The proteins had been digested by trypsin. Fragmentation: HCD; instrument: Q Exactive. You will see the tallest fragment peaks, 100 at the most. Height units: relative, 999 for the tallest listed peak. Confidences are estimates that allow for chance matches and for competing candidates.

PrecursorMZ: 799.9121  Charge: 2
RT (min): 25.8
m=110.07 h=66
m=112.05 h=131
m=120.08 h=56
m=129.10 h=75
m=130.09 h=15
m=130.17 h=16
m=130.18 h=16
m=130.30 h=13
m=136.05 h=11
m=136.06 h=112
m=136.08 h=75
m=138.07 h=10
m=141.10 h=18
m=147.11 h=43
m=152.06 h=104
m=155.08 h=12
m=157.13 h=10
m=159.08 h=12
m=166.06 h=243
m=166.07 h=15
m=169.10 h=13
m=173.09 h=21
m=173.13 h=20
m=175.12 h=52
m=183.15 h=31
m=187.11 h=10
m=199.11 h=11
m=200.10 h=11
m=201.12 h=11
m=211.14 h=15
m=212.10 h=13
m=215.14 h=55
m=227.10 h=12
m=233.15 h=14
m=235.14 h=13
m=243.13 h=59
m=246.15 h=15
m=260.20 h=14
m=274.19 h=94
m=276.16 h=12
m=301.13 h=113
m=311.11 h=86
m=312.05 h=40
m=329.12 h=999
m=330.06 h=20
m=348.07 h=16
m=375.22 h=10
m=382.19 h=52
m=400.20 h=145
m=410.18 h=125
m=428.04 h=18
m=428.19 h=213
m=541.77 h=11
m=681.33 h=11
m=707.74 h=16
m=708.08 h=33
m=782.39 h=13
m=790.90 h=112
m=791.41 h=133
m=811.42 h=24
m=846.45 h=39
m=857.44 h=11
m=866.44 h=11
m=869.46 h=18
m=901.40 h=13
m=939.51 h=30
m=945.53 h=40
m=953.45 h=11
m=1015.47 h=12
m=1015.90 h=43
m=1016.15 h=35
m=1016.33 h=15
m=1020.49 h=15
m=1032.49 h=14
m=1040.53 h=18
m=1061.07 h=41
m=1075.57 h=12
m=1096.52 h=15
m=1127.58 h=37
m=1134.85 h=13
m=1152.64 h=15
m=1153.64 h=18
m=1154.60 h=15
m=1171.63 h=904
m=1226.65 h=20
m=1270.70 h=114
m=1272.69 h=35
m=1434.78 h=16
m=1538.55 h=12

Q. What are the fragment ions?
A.
233.15 y2 +TL
945.53 y8
1171.63 y10 +PE
1270.70 y11 +V
166.06 b1 +(+27.99)-H
329.12 b2 +Y
428.19 b3 +V
215.14 y2-H2O
1154.60 y10-NH3
311.11 b2-H2O
410.18 b3-H2O
138.07 a1
301.13 a2
400.20 a3
790.90 precursor-H2O^2
173.13 internal VT-CO
199.11 internal PE-CO
201.12 internal VT
227.10 internal PE
110.07 imm H
136.08 imm Y
791.41 precursor-H2O^2 isotope

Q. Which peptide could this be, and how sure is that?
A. (+27.99)-HYVPEVTRVEQTL - probable, 85%

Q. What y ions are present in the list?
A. y2, y8, y10 and y11.

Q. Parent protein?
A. Mitochondrial-type Fe-S cluster assembly protein NFU (CCNA_00060, A0A0H3C5V1), residues 178 to 190.